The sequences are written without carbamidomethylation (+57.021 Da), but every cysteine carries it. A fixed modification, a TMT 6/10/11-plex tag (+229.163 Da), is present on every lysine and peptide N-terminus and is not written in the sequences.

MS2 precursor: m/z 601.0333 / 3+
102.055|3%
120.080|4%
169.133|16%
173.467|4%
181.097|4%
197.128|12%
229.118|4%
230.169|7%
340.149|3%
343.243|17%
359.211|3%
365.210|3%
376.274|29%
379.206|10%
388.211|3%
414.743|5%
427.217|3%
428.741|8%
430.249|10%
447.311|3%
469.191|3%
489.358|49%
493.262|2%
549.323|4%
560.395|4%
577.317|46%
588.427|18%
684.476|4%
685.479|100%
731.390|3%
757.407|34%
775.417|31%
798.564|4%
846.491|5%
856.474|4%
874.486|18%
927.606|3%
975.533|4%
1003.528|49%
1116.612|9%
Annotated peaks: y1 +K at 376.274, y2 +I at 489.358, y3 +V at 588.427, y4 +P at 685.479, y4^2+ at 343.243, y5 +L at 798.564, y6 +E at 927.606, b1 +E at 359.211, b2 +A at 430.249, b3 +F at 577.317, b5 +PT at 775.417, b6 +V at 874.486, b7 +E at 1003.528, b8 +L at 1116.612, b5-H2O at 757.407, b6-H2O at 856.474, a3 at 549.323, a6 at 846.491, a7 at 975.533, internal PV-CO at 169.133, internal PV at 197.128, internal VE at 229.118, internal PTVE at 427.217, imm. E at 102.055, imm. F at 120.080, cleaved tag at 230.169
Match: EAFPTVELPVIK (99%)
Elemental formula: C80[13C]8H143N15[15N]2O22
Mass error: -1.2 ppm
Bonds covered: 10 of 11
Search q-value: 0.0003
Protein match: Cyclin dependent-like protein (CTHT_0002560, G0RZD3)
Residues: 79-90
Protein's organism: Chaetomium thermophilum
Neutral mass: 1800.078 Da
Order not fixed by the main ion series: P4-T5

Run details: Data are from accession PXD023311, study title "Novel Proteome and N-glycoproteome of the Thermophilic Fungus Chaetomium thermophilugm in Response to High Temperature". Derived from Thermochaetoides thermophila. Recorded for this sample: strain: CGMCC 3.17990; material: mycelium; medium: CCM medium; time: 3 days growth; temperature: 30, 50 and 55 °C mixed in one TMT set; fraction: 8. Proteolysis was carried out with trypsin. Spectra from Q Exactive Plus, fragmentation method HCD.